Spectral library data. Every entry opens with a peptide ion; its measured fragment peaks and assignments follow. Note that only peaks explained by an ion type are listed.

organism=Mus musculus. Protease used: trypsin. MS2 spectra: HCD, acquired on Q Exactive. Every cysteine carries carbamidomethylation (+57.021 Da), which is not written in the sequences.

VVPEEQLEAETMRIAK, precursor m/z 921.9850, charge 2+
129.1025; 6 [y1-H2O] / 130.0863; 3 [y1-NH3] / 147.1131; 3 [y1] / 171.1496; 11 [a2]
199.1069; 2 [internal-PE-CO] / 199.1449; 5 [b2] / 227.1027; 5 [internal-PE] / 356.1450; 3 [internal-PEE]
484.2039; 3 [internal-PEEQ] / 597.2886; 2 [internal-PEEQL] / 636.8447; 2 [y11-NH3^2+] / 709.8716; 3 [y12^2+]
719.4213; 3 [y6] / 774.3974; 4 [y13^2+] / 813.9116; 2 [y14-H2O^2+] / 814.4094; 4 [y14-NH3^2+]
814.9124; 5 [y14-NH3^2+ M+1] / 822.9174; 100 [y14^2+] / 848.4570; 2 [y7] / 872.4517; 2 [y15^2+]
919.5032; 8 [y8] / 1048.5447; 10 [y9] / 1161.6222; 6 [y10] / 1289.6847; 2 [y11]
1547.7766; 2 [y13] / 1644.8383; 10 [y14]
Estimated probability: 99%